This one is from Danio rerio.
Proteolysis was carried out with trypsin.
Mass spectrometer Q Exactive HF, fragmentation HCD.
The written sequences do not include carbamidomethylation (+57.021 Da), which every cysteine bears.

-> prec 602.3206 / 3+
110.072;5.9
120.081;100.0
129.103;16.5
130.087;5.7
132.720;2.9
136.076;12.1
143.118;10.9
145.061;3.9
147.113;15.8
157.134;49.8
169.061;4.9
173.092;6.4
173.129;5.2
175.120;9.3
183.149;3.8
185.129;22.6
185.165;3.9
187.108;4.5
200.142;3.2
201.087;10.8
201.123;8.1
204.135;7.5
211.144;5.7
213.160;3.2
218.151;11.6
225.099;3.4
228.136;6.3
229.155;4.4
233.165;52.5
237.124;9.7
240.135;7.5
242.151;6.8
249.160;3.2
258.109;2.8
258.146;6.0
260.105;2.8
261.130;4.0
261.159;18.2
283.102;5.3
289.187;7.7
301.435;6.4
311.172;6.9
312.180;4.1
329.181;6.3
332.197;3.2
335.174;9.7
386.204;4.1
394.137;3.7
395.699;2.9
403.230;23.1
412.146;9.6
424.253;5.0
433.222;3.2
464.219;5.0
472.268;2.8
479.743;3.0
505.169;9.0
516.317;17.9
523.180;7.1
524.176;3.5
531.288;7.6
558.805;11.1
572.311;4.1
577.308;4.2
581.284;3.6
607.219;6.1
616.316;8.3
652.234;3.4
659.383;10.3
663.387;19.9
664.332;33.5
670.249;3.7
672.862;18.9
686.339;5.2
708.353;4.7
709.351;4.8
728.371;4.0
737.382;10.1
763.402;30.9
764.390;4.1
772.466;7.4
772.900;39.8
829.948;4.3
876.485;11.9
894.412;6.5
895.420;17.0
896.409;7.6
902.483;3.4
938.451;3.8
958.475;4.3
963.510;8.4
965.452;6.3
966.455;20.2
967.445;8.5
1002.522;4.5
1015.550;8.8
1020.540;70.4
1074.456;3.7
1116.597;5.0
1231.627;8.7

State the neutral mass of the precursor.
Evaluating 3 × (m/z − 1.00728) gives 1803.940 Da.

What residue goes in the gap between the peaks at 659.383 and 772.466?
The residue mass of leucine or isoleucine (L/I) is 113.084, which matches the gap of 113.083.

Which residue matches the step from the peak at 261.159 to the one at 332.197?
The separation is 71.038, consistent with alanine (A) at residue mass 71.037.

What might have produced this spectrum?
FLAELDTNEIKENLR
Probability correct: 0.99

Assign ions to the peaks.
* 120.08 = imm(F)
* 175.12 = y1
* 233.17 = a2
* 261.16 = b2
* 332.20 = b3
* 531.29 = y4
* 558.81 = y9++
* 616.32 = y10++
* 659.38 = y5
* 672.86 = y11++
* 728.37 = y12-H2O++
* 737.38 = y12++
* 764.39 = y13-NH3++
* 772.47 = y6
* 772.90 = y13++
* 1015.55 = y8
* 1116.60 = y9
* 1231.63 = y10

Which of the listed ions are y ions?
y1, y4, y5, y6, y8, y9, y10, y11, y12 and y13.